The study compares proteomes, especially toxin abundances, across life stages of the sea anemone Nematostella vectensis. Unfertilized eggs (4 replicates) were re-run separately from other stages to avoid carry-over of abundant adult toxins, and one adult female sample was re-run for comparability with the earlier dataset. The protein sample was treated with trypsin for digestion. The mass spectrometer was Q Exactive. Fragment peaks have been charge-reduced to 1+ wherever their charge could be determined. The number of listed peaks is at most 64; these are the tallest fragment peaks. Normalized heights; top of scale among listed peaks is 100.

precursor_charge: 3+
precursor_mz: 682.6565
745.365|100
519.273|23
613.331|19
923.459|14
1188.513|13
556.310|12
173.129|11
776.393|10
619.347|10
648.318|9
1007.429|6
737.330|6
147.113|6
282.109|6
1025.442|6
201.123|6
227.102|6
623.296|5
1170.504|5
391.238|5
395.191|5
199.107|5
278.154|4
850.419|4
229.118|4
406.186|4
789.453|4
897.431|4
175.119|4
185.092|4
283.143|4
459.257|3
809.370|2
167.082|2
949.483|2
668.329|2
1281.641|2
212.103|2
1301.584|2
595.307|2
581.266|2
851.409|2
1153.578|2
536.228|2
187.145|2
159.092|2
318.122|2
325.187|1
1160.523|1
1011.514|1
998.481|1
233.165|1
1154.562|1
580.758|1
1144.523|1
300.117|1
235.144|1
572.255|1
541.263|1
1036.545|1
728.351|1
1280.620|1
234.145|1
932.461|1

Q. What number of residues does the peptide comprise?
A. Length: 16 residues.

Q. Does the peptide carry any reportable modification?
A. Yes, the peptide has carbamidomethylation on C15.

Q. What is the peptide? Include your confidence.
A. IDWAHWDTYIPELAC(+57.02)R
Match confidence: 99%

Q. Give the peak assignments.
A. [(175.119, "y1"), (406.186, "y3"), (519.273, "y4"), (648.318, "y5"), (745.365, "y6"), (229.118, "b2"), (623.296, "b5"), (809.370, "b6"), (1025.442, "b8"), (1188.513, "b9"), (1301.584, "b10"), (318.122, "y2-NH3"), (728.351, "y6-NH3"), (1007.429, "b8-H2O"), (1170.504, "b9-H2O"), (201.123, "a2"), (199.107, "int(PE-CO)"), (227.102, "int(PE)"), (159.092, "immonium W")]

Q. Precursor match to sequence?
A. The mass error is +0.6 ppm, as the calculated m/z is 682.6561.

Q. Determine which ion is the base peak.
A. What appears at m/z 745.365 is y6, namely the last 6 residues (PELACR), charge 1+.

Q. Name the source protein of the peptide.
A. Uncharacterized protein (NEMVEDRAFT_v1g243529, A7S8B2), residues 241 to 256.

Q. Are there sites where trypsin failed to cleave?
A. The peptide contains none.